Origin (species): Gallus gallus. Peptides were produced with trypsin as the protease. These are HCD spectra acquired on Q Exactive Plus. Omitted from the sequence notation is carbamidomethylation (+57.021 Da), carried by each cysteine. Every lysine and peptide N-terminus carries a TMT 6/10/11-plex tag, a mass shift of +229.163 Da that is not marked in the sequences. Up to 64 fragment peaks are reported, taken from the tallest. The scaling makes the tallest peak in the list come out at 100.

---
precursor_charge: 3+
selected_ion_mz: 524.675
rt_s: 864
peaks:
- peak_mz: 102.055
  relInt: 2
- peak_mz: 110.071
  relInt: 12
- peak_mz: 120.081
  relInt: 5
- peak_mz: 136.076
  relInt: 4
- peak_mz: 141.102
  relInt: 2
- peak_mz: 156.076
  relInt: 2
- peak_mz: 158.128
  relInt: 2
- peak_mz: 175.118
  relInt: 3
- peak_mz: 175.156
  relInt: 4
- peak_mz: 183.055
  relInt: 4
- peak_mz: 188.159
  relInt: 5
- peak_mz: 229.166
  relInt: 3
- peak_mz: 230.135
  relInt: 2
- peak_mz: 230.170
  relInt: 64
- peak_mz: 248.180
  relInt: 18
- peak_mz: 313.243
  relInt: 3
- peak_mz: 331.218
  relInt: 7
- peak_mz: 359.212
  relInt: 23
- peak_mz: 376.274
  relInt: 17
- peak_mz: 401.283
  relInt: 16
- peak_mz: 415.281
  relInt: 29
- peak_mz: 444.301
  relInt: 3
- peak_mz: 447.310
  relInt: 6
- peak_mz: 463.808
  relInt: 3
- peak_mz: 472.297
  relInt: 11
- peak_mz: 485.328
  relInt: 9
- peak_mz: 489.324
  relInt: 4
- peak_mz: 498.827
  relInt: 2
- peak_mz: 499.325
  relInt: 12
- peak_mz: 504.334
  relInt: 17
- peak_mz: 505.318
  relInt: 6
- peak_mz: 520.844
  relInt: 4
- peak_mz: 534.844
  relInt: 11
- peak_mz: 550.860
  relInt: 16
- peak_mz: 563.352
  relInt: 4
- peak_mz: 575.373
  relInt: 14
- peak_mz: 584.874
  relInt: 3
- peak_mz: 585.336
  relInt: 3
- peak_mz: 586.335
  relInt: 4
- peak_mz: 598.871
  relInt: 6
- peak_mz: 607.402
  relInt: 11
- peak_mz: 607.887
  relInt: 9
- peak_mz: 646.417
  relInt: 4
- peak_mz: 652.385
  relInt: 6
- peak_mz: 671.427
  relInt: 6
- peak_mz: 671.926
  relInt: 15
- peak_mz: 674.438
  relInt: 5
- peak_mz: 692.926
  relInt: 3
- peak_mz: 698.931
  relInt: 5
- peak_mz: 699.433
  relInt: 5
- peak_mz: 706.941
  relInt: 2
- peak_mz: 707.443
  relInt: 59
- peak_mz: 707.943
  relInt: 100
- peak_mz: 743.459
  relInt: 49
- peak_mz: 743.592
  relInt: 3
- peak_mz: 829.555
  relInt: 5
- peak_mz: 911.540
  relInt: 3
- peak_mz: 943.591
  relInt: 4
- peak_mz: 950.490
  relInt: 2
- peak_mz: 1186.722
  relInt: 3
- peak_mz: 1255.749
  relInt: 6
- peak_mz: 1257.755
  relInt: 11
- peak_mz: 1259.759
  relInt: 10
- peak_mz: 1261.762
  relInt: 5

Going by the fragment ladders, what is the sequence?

The precursor at m/z 524.675 with charge 3+ has a neutral mass of 1571.003 Da.

Series: y; read from: C-terminus; start: water plus a proton (19.018):
y1 376.274: +357.256 = K(+229.16)
y2 447.310: +71.036 = A
y3 504.334: +57.024 = G
y4 575.373: +71.039 = A
y5 646.417: +71.044 = A
y6 743.459: +97.042 = P
Delta mass, final y ion to intact peptide (MH+): 828.55 = a gap, not read here

b series, N-terminal end first, starting from the mass of a proton (1.007):
b1 359.212: +358.205 = E with the terminal +229.16
b2 472.297: +113.085 = L/I
b3 829.555: +357.258 = K(+229.16)

This spectrum was matched to EIKPAAGAK, which has a computed mass of 1571.002 Da. Telling L from I takes more than these masses.

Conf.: almost certain
Annotation: Imm-E at 102.055, whole tag at 230.170, a1 at 331.218, b1 at 359.212, y1 at 376.274, b3++ at 415.281, a2 at 444.301, y2 at 447.310, b4++ at 463.808, b2 at 472.297, b5++ at 499.325, y3 at 504.334, b6++ at 534.844, y7++ at 550.860, b7++ at 563.352, y4 at 575.373, b8++ at 598.871, y8++ at 607.402, y5 at 646.417, y6 at 743.459, b3 at 829.555